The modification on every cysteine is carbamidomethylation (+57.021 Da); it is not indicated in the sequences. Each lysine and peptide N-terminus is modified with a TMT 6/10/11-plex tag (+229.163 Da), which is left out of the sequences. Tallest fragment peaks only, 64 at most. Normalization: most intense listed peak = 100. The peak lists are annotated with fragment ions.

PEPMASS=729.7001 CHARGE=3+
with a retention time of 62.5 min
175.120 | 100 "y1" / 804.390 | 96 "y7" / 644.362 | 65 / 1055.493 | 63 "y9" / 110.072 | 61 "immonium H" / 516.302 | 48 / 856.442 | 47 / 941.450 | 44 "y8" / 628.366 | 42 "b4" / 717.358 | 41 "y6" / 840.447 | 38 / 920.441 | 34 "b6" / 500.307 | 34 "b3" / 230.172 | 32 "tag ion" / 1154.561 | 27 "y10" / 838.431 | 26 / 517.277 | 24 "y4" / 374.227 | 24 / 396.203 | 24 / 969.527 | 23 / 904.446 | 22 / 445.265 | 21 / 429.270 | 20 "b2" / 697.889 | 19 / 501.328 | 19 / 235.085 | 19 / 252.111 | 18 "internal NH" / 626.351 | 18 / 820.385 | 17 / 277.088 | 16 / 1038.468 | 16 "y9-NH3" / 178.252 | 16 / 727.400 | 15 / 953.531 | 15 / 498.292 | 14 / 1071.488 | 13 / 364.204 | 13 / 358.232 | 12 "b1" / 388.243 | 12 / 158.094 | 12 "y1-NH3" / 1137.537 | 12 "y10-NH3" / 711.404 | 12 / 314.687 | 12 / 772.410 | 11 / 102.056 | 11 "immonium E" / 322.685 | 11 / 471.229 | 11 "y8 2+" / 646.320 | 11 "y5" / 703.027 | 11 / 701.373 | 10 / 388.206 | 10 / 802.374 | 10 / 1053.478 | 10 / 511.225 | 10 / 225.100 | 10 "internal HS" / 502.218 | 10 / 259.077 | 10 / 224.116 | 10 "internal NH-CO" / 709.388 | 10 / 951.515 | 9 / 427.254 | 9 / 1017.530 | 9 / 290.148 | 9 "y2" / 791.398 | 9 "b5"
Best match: QAAQM(+31.99)ELVNHSAENLDR [90%]
Modifications: dioxidation on M5
Formula: C86[13C]4H148N27[15N]O33S
Monoisotopic mass: 2186.0589 Da
Error: +8.9 ppm
Share of listed intensity explained: 52%
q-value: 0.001
From protein: Methyl-accepting chemotaxis sensory transducer (Dhaf_0686, B8FVW4)
Protein positions: 395-411
Order taken from the database: N14-L15

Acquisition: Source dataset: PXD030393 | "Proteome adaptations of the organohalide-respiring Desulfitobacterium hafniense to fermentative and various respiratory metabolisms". The sample material stems from Desulfitobacterium hafniense DCB-2. Desulfitobacterium hafniense strain DCB-2 was grown in six conditions (pyruvate fermentation and five respiratory combinations of electron donors: pyruvate, lactate, H2; and acceptors: fumarate, the organohalide 3-chloro-4-hydroxyphenylacetate) to identify proteins linked to each energy metabolism. Triplicate cultures (18 samples) were split over two TMT10plex sets with a pooled bridge channel, each set fractionated into 12 OFF-Gel fractions. The sample: strain: DCB-2; material: cells; extract: OFF-Gel peptide fraction; fraction: 02. Protein cleavage by trypsin. Acquisition: HCD on Orbitrap Fusion Lumos.